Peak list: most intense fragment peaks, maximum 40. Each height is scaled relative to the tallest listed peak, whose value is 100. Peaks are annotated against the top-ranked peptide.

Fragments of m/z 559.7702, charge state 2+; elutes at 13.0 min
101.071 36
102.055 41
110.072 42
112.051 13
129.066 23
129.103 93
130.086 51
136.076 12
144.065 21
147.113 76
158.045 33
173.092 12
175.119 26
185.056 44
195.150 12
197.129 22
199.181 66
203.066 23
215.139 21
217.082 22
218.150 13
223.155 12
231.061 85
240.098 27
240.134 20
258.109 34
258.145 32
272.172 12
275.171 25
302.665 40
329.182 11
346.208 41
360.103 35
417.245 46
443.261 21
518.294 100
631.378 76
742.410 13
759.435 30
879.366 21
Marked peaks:
- 147.113: y1
- 275.171: y2
- 346.208: y3
- 417.245: y4
- 518.294: y5
- 631.378: y6
- 759.435: y7
- 231.061: b2
- 360.103: b3
- 129.103: y1-18
- 130.086: y1-17
- 258.145: y2-17
- 329.182: y3-17
- 742.410: y7-17
- 203.066: a2
- 173.092: int(TA)
- 197.129: int(IT-18)
- 215.139: int(IT)
- 240.098: int(EQ-18)
- 258.109: int(EQ)
- 101.071: immonium Q
- 102.055: immonium E
Assignment: N(deam)DEQITAAQK
Match probability: 0.98
PTMs: deamidation on N1; Elemental formula: C45H75N13O20; Mass error: +0.6 ppm; Explained intensity: 67%; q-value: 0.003; Residues whose order the peaks leave open: N1-D2

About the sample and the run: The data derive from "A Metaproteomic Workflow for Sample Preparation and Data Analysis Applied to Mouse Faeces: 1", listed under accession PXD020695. Sample details: organism: mouse gut metagenome; material: faeces. The protease here was trypsin. The fragmentation method was HCD, and the measurements were made on Q Exactive HF.